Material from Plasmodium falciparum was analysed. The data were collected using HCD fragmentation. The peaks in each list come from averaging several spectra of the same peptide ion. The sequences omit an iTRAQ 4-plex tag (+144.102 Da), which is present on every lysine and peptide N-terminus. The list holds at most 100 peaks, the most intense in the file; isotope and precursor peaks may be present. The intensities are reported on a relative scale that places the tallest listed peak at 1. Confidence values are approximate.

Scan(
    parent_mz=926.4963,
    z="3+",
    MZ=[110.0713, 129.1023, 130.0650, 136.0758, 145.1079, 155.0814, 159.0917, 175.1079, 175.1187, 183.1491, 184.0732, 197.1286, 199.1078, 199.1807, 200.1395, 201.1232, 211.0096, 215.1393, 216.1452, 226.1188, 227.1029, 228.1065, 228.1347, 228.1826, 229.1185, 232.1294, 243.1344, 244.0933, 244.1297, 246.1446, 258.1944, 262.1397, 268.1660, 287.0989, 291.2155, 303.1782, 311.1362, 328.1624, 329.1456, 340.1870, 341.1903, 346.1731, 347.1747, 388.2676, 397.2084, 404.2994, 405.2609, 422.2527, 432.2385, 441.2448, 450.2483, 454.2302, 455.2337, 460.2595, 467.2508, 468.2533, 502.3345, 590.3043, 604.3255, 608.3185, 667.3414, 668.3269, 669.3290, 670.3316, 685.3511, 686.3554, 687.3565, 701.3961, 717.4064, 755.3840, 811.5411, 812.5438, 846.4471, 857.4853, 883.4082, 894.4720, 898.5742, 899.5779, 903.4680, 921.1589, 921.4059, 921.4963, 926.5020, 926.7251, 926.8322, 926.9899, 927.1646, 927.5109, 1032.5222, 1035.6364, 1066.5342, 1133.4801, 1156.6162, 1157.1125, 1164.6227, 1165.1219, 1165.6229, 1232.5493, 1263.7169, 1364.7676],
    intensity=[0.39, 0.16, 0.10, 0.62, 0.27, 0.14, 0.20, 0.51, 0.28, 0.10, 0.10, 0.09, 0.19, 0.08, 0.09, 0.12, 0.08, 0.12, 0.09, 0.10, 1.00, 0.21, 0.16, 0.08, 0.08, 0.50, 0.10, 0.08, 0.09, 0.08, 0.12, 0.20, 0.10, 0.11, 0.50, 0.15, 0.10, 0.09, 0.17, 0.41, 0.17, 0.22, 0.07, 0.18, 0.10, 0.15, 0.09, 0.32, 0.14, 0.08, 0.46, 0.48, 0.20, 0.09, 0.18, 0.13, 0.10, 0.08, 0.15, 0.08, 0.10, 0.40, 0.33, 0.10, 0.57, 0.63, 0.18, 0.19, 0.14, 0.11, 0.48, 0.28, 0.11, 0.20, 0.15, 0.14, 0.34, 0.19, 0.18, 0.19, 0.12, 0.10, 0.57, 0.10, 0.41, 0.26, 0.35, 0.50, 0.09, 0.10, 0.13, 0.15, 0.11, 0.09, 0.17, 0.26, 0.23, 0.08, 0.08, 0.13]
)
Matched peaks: y1 (175.1187); y4 (502.3345); y7 (811.5411); y8 (898.5742); y9 (1035.6364); y11 (1263.7169); y12 (1364.7676); y21^2 (1164.6227); b2 (303.1782); b3 (450.2483); b5 (604.3255); b6 (717.4064); b7 (846.4471); b8 (903.4680); b9 (1066.5342); b3-H2O (432.2385); a3 (422.2527); precursor^3 (926.5020); PGI internal (268.1660); PGIE internal (397.2084); PGIEG internal (454.2302); imm(H) (110.0713); imm(Y) (136.0758); tag ion (145.1079); PGIEG internal 13C (455.2337); y7 13C (812.5438); y8 13C (899.5779); precursor^3 13C (926.8322); precursor^3 13C2 (927.1646); precursor^3 13C3 (927.5109); y21^2 13C (1165.1219); y21^2 13C2 (1165.6229)
Top candidate: ASFPGIEGYFTVTNNHSPLVTLLR
Assignment confidence: 99%
Next best: none
Monoisotopic mass: 2776.4670 Da
Order taken from the database: A1-S2, P4-G5, F10-V12, P18-V20, T21-L23